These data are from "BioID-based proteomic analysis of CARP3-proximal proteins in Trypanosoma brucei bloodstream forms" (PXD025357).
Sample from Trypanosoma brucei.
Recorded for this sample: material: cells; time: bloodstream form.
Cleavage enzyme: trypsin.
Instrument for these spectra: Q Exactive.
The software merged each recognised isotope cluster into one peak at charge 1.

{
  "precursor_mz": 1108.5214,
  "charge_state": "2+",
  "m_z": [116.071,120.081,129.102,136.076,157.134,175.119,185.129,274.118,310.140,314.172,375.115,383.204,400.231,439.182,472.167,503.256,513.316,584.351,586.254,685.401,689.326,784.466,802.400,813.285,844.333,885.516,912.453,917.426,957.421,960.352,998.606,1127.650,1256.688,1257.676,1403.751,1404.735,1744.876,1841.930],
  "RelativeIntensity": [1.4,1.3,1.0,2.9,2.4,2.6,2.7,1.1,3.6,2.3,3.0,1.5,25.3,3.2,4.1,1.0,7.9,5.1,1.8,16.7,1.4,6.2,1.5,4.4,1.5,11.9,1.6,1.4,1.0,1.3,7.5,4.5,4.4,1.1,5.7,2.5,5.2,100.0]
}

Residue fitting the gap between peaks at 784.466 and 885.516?
Gap 101.050: threonine (T), residue mass 101.048.

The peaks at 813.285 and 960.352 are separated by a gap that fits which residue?
The spacing comes out at 147.067. That corresponds to phenylalanine (F), residue mass 147.068.

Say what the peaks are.
175.12 -> y1 +R; 400.23 -> y3 +PQ; 513.32 -> y4 +L; 584.35 -> y5 +A; 685.40 -> y6 +T; 784.47 -> y7 +V; 885.52 -> y8 +T; 998.61 -> y9 +L; 1127.65 -> y10 +E; 1256.69 -> y11 +E; 1403.75 -> y12 +F; 1744.88 -> y15 +PDE; 1841.93 -> y16 +P; 375.12 -> b4; 472.17 -> b5 +P; 813.29 -> b8 +PDE; 960.35 -> b9 +F; 383.20 -> y3-NH3; 912.45 -> y16-H2O++; 157.13 -> internal-AL-CO; 185.13 -> internal-AL; 310.14 -> internal-DPP; 439.18 -> internal-PPDE; 586.25 -> internal-PPDEF; 120.08 -> F immonium

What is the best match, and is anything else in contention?
1. SGDDPPDEFEELTVTALPQR	99%

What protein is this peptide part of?
Calpain, putative cysteine peptidase, Clan CA, family C2, putative (TB927.1.2120, Q4GZ09), residues 49 to 68.

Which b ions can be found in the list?
b4, b5, b8 and b9.

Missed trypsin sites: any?
Zero.